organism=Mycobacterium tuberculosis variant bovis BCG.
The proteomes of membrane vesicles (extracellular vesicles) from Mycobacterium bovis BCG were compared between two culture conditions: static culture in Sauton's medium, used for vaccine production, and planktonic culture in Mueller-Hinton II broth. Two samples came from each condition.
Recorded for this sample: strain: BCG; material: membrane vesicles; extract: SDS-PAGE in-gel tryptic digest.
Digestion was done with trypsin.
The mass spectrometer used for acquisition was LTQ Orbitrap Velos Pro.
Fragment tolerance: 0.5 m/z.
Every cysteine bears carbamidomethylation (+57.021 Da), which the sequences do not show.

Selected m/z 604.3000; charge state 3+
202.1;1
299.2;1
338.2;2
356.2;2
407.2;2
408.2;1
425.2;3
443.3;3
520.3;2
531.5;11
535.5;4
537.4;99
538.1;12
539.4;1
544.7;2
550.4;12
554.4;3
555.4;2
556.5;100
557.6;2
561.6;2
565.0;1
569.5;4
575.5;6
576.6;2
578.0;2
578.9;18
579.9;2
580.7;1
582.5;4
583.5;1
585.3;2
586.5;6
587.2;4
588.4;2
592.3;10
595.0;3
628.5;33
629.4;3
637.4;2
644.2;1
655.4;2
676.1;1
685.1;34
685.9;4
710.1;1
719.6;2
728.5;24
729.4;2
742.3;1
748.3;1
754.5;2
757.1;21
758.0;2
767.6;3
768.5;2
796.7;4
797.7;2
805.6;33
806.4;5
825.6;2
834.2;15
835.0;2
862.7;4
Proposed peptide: SGGPGSLVSWESLGHQGR [confident]
PTMs: none | Formula: C77H119N25O26 | Error: +1.3 ppm | Explained intensity: 81% | Backbone bonds with an ion: 10 of 17 | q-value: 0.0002
Fragment assignments:
556.5,y16+++ or b7+
537.4,y15+++
685.1,y12++
628.5,y11++
805.6,y15++
728.5,y13++
757.1,y14++
578.9,y10++
834.2,y16++
538.1,b7-H2O+
550.4,y16-H2O+++
531.5,y15-H2O+++
862.7,y17++
535.5,y9++
554.4,y5+
425.2,b6-H2O+
443.3,b6+
338.2,b5-H2O+
356.2,b5+
655.4,b8+
637.4,b8-H2O+